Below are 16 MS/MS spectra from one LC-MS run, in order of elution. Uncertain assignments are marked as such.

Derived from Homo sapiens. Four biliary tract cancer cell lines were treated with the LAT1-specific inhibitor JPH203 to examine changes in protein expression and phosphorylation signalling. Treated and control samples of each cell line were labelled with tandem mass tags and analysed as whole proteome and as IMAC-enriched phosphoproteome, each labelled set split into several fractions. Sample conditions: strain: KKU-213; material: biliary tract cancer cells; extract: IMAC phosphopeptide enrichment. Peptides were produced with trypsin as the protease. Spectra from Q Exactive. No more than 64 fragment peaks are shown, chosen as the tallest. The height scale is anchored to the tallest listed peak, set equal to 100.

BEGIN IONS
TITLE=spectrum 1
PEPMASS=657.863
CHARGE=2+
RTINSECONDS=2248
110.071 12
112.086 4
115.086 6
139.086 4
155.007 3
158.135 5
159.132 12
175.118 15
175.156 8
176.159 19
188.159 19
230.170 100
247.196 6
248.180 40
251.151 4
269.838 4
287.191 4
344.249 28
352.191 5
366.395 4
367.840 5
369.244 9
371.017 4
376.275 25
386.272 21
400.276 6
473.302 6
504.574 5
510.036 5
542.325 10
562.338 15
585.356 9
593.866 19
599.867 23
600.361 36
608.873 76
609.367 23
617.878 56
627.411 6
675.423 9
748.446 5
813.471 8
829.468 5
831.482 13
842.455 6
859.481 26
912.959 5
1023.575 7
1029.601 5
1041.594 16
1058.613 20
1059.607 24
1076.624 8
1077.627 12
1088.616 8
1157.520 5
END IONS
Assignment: [TMT6plex]-RSS[Phospho]LGEK[TMT6plex] (90%)
Matched peaks: tag ion 230.170 | p-H3PO4^2 608.873 | y1 376.275 | b1 386.272 | y3 562.338 | y6-H3PO4 831.482 | b3-H3PO4 542.325 | y4 675.423 | b2 473.302 | imm R-NH3 112.086

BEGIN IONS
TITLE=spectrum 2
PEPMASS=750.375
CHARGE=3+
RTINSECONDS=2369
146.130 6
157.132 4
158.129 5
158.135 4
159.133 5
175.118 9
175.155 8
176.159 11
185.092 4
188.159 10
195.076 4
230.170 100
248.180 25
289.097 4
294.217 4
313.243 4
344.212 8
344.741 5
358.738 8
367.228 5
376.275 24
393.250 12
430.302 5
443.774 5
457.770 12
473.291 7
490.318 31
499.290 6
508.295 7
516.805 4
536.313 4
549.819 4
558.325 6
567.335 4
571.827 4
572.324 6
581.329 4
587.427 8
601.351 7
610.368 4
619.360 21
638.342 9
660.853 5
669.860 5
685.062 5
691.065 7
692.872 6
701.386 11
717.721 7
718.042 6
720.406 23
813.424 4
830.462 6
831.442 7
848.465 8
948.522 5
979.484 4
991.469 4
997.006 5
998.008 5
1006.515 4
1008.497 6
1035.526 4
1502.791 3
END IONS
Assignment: [TMT6plex]-K[TMT6plex]ES[Phospho]ETQC[Carbamidomethyl]QTENK[TMT6plex] (99%)
Matched peaks: tag ion 230.170 | y2 490.318 | y1 376.275 | y4 720.406 | y3 619.360 | b3-H3PO4^2 393.250 | b4-H3PO4^2 457.770 | b2^2 358.738 | b1 587.427 | y5 848.465 | y5-NH3 831.442 | b5-H3PO4^2 508.295 | y2-NH3 473.291 | p-H3PO4^3 717.721 | y3-H2O 601.351 | y6 1008.497 | y5-H2O 830.462 | b6-H3PO4^2 572.324 | b1^2 294.217 | y6-NH3 991.469

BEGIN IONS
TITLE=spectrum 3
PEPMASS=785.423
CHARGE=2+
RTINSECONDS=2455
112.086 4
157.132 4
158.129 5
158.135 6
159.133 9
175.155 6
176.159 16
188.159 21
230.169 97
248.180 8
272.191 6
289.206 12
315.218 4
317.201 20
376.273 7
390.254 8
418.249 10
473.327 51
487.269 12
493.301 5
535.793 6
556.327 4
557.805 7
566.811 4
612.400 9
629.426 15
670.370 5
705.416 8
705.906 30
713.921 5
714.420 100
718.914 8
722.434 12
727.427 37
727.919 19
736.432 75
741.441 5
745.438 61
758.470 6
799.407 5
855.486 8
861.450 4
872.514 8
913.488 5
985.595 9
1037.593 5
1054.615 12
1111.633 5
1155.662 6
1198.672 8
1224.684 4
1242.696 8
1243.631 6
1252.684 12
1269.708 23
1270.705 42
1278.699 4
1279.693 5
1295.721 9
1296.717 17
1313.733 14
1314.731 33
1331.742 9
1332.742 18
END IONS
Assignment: [TMT6plex]-STS[Phospho]LNERPK[TMT6plex] (98%)
Matched peaks: tag ion 230.169 | p-H3PO4^2 736.432 | y2 473.327 | b1 317.201 | y3 629.426 | a1 289.206 | b3-H3PO4 487.269 | y7-H3PO4 1054.615 | b2 418.249 | y3-NH3 612.400 | y6 985.595 | a2 390.254 | y5-NH3 855.486 | y5 872.514 | y1 376.273 | y8-H3PO4 1155.662 | y4 758.470 | y6^2 493.301 | y4-NH3 741.441 | imm R-NH3 112.086

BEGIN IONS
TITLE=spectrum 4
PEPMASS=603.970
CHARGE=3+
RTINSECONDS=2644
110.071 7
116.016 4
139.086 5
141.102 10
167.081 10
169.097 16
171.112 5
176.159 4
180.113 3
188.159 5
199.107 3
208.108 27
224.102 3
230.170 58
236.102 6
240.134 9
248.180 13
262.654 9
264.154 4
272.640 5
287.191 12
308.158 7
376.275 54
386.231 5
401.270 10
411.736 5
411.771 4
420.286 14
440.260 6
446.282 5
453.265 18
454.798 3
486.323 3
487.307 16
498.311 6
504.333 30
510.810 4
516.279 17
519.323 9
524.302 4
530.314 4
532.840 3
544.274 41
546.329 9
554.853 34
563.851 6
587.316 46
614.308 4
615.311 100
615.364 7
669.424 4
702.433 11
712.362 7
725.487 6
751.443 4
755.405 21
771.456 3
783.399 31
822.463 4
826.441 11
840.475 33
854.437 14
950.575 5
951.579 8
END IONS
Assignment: [TMT6plex]-GPC[Carbamidomethyl]APAASS[Phospho]PTQK[TMT6plex] (95%)
Matched peaks: b4 615.311 | tag ion 230.170 | y1 376.275 | a4 587.316 | b3 544.274 | b6 783.399 | y2 504.333 | a6 755.405 | a3 516.279 | y2-NH3 487.307 | b7 854.437 | b1 287.191 | a7 826.441 | y4 702.433 | int APA 240.134 | b5 712.362 | y5-H3PO4^2 386.231 | y5-H3PO4 771.456 | y2-H2O 486.323

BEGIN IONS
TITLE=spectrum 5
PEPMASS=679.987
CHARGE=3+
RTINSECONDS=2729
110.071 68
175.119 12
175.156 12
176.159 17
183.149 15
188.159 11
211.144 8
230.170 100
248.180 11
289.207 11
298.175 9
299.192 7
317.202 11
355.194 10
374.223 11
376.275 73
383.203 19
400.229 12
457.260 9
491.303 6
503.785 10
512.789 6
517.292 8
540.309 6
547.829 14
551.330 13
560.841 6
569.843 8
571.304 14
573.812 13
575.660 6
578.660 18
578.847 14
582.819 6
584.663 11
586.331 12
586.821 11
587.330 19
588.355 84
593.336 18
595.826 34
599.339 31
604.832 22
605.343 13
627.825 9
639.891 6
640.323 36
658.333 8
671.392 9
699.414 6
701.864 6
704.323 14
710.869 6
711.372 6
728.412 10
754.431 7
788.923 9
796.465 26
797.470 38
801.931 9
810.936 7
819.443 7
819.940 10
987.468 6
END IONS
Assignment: [TMT6plex]-SGM[Oxidation]NS[Phospho]PLRTT[Phospho]PDK[TMT6plex] (90%); alternatively [TMT6plex]-SGM[Oxidation]NS[Phospho]PLRT[Phospho]TPDK[TMT6plex] (10%)
Matched peaks (top candidate): tag ion 230.170 | y3 588.355 | y1 376.275 | b4-CH4SO 571.304 | b5-H3PO4 704.323 | b1 317.202 | a1 289.207 | b2 374.223 | b3-CH4SO 457.260 | y4-H3PO4 671.392 | y8-H3PO4^2 569.843 | y2 491.303

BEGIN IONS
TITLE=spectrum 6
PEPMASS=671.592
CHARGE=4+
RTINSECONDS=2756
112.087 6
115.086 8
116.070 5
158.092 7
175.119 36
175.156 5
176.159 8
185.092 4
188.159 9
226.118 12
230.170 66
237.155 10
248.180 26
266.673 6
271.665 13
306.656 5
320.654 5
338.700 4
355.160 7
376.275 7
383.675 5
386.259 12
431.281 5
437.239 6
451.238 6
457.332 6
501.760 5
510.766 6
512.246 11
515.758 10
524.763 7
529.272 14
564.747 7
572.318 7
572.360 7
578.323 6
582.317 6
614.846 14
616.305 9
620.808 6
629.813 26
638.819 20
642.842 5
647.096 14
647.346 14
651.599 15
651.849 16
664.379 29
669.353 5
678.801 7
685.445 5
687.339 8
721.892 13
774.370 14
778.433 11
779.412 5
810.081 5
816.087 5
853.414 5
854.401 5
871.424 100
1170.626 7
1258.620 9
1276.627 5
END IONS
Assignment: [TMT6plex]-SRS[Phospho]GSSQELDVK[TMT6plex]PSASPQER (80%); alternatively [TMT6plex]-S[Phospho]RSGSSQELDVK[TMT6plex]PSASPQER (10%)
Matched peaks (top candidate): y8 871.424 | tag ion 230.170 | y1 175.119 | y10^2 664.379 | b10-H3PO4^2 629.813 | p-H3PO4^4 647.096 | y7 774.370 | p-H3PO4^4 13C 647.346 | y9^2 614.846 | y4 529.272 | y11^2 721.892 | b3-H3PO4^2 271.665 | int PQ 226.118 | y4-NH3 512.246 | y12^2 778.433 | b8-H3PO4^2 515.758 | b2^2 237.155 | y5 616.305 | b10-H3PO4 1258.620 | y6 687.339 | int PQE 355.160 | b10^2 678.801 | y1-NH3 158.092 | int DVK[TMT6plex] 572.360 | b8^2 564.747 | imm R-NH3 112.087 | int VK[TMT6plex] 457.332 | b7-H3PO4^2 451.238 | y8-H2O 853.414 | y8-NH3 854.401 | b3^2 320.654 | int LDVK[TMT6plex] 685.445 | b5-H2O^2 383.675 | int PS 185.092

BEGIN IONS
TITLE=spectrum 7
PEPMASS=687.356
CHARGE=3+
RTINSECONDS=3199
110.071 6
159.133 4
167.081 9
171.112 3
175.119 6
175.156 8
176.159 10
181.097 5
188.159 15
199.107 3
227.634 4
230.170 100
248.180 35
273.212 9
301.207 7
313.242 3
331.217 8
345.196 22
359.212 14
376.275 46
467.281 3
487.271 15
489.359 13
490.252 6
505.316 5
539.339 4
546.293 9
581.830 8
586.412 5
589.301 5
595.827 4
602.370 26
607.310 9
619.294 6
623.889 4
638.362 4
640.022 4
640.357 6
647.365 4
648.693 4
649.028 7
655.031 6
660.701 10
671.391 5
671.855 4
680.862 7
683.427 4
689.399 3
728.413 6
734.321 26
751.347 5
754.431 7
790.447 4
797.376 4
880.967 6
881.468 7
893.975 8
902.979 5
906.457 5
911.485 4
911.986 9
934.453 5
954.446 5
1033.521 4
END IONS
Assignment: [TMT6plex]-EMEDK[TMT6plex]VTS[Phospho]PEK[TMT6plex] (55%); alternatively [TMT6plex]-EMEDK[TMT6plex]VT[Phospho]SPEK[TMT6plex] (40%)
Matched peaks (top candidate): tag ion 230.170 | y1 376.275 | y3 602.370 | b4 734.321 | b1 359.212 | b5^2 546.293 | a1 331.217 | b8-H3PO4^2 680.862 | b3 619.294 | b2 490.252 | y4-H3PO4 671.391 | y2 505.316 | b6^2 595.827

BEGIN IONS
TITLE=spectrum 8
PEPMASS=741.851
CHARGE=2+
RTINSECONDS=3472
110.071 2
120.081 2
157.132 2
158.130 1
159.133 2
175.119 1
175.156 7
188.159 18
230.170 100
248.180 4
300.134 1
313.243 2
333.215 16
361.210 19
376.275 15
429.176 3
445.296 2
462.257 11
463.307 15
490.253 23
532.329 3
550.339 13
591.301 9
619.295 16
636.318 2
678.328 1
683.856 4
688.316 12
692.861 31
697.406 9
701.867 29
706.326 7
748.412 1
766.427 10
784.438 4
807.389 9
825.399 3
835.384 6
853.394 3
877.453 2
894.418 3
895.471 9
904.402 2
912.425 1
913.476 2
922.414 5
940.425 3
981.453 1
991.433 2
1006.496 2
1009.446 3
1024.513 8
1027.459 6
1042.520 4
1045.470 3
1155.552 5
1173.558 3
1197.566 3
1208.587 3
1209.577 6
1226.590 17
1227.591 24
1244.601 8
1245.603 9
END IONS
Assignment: [TMT6plex]-MEES[Phospho]FSSK[TMT6plex] (80%); alternatively [TMT6plex]-MEESFS[Phospho]SK[TMT6plex] (15%)
Matched peaks (top candidate): tag ion 230.170 | p-H3PO4^2 692.861 | b2 490.253 | b1 361.210 | a1 333.215 | b3 619.295 | y2 463.307 | y1 376.275 | y3 550.339 | b4-H3PO4 688.316 | a2 462.257 | y5-H3PO4 766.427 | y4 697.406 | a3 591.301 | y6-H3PO4 895.471 | y7-H3PO4 1024.513 | b5-H3PO4 835.384 | b6-H3PO4 922.414 | b7-H3PO4 1009.446 | y3-H2O 532.329 | imm F 120.081 | y2-H2O 445.296

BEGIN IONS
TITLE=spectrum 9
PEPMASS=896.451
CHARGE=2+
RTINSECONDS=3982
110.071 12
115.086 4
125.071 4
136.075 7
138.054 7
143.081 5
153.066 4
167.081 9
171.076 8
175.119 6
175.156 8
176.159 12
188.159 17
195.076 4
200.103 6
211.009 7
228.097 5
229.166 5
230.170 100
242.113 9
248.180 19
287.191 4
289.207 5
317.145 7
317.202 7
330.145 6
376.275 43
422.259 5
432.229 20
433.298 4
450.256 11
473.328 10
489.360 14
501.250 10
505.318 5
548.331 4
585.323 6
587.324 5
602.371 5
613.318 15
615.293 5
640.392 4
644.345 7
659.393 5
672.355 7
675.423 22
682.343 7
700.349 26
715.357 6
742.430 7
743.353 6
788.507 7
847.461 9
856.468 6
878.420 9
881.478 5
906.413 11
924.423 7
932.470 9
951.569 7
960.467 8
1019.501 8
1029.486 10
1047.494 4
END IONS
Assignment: [TMT6plex]-SDS[Phospho]NQYIGELK[TMT6plex] (99%)
Matched peaks: tag ion 230.170 | y1 376.275 | y4 675.423 | b2 432.229 | y2 489.360 | b6-H3PO4 906.413 | b3-H3PO4 501.250 | p-H3PO4^2 847.461 | b7-H3PO4 1019.501 | b1 317.202 | y5 788.507 | imm Y 136.075 | y6 951.569 | b5-H3PO4 743.353 | a1 289.207 | b4-H3PO4 615.293

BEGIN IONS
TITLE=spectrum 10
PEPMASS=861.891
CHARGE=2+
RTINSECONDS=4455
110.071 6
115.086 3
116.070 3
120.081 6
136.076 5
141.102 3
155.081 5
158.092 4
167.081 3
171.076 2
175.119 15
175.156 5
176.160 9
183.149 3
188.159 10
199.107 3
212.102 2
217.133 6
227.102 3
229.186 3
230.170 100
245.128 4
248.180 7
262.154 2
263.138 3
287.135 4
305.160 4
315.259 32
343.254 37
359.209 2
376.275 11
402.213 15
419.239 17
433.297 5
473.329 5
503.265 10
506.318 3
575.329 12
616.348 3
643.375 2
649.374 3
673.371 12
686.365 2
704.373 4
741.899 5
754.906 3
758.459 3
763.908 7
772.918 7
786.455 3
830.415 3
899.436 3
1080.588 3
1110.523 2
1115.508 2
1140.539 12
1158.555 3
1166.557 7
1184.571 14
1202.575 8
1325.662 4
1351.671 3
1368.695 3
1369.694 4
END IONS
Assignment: [TMT6plex]-LPS[Phospho]TSGS[Phospho]EGVPFR (35%); alternatively [TMT6plex]-LPSTS[Phospho]GS[Phospho]EGVPFR (25%); alternatively [TMT6plex]-LPST[Phospho]SGS[Phospho]EGVPFR (15%); alternatively [TMT6plex]-LPS[Phospho]TS[Phospho]GSEGVPFR (15%)
Matched peaks (top candidate): tag ion 230.170 | b1 343.254 | a1 315.259 | y3 419.239 | y1 175.119 | y3-NH3 402.213 | y5 575.329 | imm F 120.081 | y6 704.373 | y2-NH3 305.160 | y1-NH3 158.092 | y8-H3PO4 830.415 | y6-H2O 686.365

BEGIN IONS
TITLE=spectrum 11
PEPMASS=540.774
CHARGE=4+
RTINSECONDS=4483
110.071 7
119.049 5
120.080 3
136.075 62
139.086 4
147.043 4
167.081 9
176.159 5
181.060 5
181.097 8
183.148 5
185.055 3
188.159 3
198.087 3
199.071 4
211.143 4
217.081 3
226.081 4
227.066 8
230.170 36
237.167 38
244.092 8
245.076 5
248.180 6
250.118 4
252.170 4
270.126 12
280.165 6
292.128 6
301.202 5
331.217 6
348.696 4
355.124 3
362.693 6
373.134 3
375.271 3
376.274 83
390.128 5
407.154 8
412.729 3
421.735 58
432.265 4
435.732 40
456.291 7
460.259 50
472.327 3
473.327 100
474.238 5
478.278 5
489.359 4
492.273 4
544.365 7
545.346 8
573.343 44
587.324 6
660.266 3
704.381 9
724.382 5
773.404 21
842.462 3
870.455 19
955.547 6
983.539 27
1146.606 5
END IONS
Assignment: [TMT6plex]-TEIMS[Phospho]PLYQDEAPK[TMT6plex] (99%)
Matched peaks: y2 473.327 | y1 376.274 | imm Y 136.075 | b2 460.259 | b3 573.343 | y2^2 237.167 | tag ion 230.170 | b7-H3PO4 983.539 | b5-H3PO4 773.404 | b6-H3PO4 870.455 | b4 704.381 | int DE-H2O 227.066 | int YQD 407.154 | a3 545.346 | int QD 244.092 | y3 544.365 | b1 331.217 | int YQ 292.128 | b8-H3PO4 1146.606 | int PL-CO 183.148 | int DE 245.076 | a2 432.265 | int PL 211.143 | int QDE-H2O 355.124 | int DE-CO 217.081 | int QDE 373.134

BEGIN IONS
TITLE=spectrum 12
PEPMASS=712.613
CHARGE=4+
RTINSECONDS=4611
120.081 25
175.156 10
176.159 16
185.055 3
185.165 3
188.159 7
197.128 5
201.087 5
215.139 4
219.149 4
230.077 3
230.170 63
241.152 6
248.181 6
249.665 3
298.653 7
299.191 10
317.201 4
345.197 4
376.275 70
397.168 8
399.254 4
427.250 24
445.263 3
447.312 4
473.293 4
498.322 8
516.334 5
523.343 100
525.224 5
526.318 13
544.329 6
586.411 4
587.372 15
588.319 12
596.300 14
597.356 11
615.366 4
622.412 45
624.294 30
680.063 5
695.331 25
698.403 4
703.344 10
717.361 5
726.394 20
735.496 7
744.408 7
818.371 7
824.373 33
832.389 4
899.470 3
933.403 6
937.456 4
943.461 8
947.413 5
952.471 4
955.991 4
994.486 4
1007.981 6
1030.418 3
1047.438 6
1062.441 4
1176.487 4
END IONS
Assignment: [TMT6plex]-S[Phospho]QVAELNDDDK[TMT6plex]DDEIVFK[TMT6plex] (99%)
Matched peaks: y2 523.343 | y1 376.275 | tag ion 230.170 | y3 622.412 | b5 824.373 | b3 624.294 | b4 695.331 | imm F 120.081 | b2-H3PO4 427.250 | b5-H3PO4 726.394 | a3 596.300 | b3-H3PO4 526.318 | int DDK[TMT6plex] 588.319 | b4-H3PO4 597.356 | int DDDK[TMT6plex] 703.344 | b13-H3PO4^2 943.461 | b1 397.168 | y4 735.496 | b14-H3PO4^2 1007.981 | int AE 201.087 | b2 525.224 | int K[TMT6plex]DDE 717.361 | y12^2 955.991 | int DK[TMT6plex] 473.293 | b6 937.456 | int ND 230.077

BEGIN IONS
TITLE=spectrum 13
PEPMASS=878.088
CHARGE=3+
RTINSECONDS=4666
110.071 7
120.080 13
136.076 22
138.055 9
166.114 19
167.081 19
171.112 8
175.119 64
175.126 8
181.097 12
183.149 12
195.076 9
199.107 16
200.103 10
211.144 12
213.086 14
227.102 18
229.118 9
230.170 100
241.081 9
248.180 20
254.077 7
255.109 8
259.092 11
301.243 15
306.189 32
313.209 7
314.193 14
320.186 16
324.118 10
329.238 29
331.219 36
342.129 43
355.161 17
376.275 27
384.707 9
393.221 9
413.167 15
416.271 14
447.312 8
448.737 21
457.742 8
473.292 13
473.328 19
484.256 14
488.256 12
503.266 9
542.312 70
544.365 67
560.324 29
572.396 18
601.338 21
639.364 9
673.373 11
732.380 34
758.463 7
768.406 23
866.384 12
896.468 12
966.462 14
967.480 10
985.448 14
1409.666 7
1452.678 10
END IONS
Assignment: [TMT6plex]-VSGS[Phospho]PEQAVEENLSSYSLDRR (90%)
Matched peaks: tag ion 230.170 | b4-H3PO4 542.312 | y1 175.119 | y2 331.219 | b1 329.238 | b6-H3PO4 768.406 | imm Y 136.076 | y7^2 448.737 | y2^2 166.114 | int PEQ 355.161 | a1 301.243 | y2-NH3 314.193 | b2 416.271 | y8-NH3 966.462 | b3 473.292 | b6 866.384 | b5-H3PO4 639.364 | y2-H2O 313.209

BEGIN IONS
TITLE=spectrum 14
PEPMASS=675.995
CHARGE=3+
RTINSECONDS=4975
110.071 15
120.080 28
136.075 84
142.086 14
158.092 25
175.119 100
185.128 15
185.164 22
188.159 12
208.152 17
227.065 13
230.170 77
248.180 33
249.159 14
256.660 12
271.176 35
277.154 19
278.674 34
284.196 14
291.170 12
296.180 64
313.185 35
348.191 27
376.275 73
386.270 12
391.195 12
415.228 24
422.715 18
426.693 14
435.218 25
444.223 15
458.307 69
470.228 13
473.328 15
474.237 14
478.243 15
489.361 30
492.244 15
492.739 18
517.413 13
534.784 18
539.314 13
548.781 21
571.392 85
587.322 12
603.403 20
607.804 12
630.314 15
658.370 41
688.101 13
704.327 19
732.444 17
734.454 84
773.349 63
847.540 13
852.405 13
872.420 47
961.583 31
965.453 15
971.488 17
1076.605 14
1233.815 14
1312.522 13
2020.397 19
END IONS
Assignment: [TMT6plex]-RTS[Phospho]S[Phospho]EDNLYLAVLR (75%); alternatively [TMT6plex]-RT[Phospho]SS[Phospho]EDNLYLAVLR (20%)
Matched peaks (top candidate): y1 175.119 | y5 571.392 | imm Y 136.075 | y6 734.454 | tag ion 230.170 | y4 458.307 | y2-NH3 271.176 | b3-H3PO4^2 278.674 | y8 961.583 | int YLA 348.191 | y1-NH3 158.092 | int LAV 284.196 | b5-H3PO4^2 426.693 | y9 1076.605 | y7 847.540 | int NLY 391.195 | b1 386.270

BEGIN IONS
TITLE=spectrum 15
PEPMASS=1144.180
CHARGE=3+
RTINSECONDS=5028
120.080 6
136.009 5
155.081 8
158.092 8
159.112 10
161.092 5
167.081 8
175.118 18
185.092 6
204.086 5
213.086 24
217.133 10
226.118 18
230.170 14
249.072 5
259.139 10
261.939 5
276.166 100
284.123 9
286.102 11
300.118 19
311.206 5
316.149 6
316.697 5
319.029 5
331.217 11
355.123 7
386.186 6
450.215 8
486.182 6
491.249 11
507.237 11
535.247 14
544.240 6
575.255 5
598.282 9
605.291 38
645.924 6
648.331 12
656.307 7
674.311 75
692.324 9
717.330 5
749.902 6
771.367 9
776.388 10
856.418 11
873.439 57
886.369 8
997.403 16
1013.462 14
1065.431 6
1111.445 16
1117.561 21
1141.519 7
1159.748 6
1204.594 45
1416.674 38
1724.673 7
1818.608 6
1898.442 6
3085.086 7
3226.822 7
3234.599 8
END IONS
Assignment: [TMT6plex]-TC[Carbamidomethyl]NS[Phospho]PQNSTDSVSDIVPDSPFPGALGSDTR (99%)
Matched peaks: y2 276.166 | b4-H3PO4 674.311 | y9 873.439 | y12 1204.594 | b3 605.291 | y14 1416.674 | int PD 213.086 | y11 1117.561 | int PDS 300.118 | y1 175.118 | int PQ 226.118 | b7 1111.445 | b6 997.403 | b7-H3PO4 1013.462 | tag ion 230.170 | y5 535.247 | y6 648.331 | b2 491.249 | y9-NH3 856.418 | b1 331.217 | y8 776.388 | y2-NH3 259.139 | b5-H3PO4 771.367 | int PG 155.081 | y1-NH3 158.092 | int SP-H2O 167.081 | int SP 185.092 | int PDSPF 544.240 | imm F 120.080 | int SDI 316.149

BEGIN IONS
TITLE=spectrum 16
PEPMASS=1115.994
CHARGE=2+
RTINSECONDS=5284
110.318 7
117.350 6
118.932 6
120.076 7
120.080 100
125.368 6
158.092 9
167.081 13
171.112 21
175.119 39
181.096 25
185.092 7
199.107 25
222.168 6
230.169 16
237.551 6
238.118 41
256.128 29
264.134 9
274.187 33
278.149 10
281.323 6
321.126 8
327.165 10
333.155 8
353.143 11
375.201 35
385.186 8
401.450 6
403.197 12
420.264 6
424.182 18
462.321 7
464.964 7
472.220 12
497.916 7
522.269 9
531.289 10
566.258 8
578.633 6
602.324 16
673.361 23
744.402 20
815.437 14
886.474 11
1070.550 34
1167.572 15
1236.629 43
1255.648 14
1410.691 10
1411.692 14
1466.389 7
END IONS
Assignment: [Acetyl]-MFPTGFSSPS[Phospho]PSAAAAAQEVR (90%)
Matched peaks: imm F 120.080 | y13-H3PO4 1236.629 | int PTG-H2O 238.118 | y1 175.119 | y11 1070.550 | y2 274.187 | int PTG 256.128 | int PT 199.107 | int PT-H2O 181.096 | y6 673.361 | int PT-CO 171.112 | y7 744.402 | y5 602.324 | y8 815.437 | y15-H3PO4 13C 1411.692 | int SP-H2O 167.081 | int FPTG 403.197 | y9 886.474 | y15-H3PO4 1410.691 | y4 531.289 | int PSAA 327.165 | y1-NH3 158.092 | b2 321.126 | int SP 185.092